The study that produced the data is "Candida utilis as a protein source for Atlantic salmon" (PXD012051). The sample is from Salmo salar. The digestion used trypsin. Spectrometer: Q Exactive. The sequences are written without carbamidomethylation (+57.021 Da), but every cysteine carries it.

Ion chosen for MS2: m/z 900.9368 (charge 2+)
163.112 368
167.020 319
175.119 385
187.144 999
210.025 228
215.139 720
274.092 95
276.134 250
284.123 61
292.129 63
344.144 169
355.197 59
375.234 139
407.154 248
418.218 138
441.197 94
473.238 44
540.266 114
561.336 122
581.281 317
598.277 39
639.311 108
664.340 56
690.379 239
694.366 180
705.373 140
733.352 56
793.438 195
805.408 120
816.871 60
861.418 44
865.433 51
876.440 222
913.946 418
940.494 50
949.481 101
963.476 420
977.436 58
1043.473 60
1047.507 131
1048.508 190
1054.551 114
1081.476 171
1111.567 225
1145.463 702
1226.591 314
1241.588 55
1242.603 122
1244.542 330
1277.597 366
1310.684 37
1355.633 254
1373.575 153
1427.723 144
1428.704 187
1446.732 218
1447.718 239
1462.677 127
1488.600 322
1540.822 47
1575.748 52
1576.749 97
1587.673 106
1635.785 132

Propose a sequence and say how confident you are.
AVFQEDGNFVIYGWR
Certainty: firm

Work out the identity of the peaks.
175.12  y_1
418.22  y_3
581.28  y_4
694.37  y_5
733.35  y_12-H2O 2+
793.44  y_6
940.49  y_7
1054.55  y_8
1111.57  y_9
1226.59  y_10
1355.63  y_11

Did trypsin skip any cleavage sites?
Missed sites: 0.

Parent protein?
Mannose-specific lectin (LOC106597230, A0A1S3QW80), residues 27 to 41.